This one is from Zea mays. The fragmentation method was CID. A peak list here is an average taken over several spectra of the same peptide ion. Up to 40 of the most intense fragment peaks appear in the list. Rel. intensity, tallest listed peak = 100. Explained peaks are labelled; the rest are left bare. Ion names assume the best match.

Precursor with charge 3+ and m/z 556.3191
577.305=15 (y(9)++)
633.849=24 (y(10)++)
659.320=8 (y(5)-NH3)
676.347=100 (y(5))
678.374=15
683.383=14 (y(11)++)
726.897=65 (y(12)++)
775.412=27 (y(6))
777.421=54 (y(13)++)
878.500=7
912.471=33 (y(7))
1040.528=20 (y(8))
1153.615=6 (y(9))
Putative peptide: LTSVLIQHVPAFWR [almost certain]
Mods: none
Chemical formula: C80H123N21O18
Explained intensity: 94%
Backbone bonds with an ion: 9 of 13
Order taken from the database: P10-R14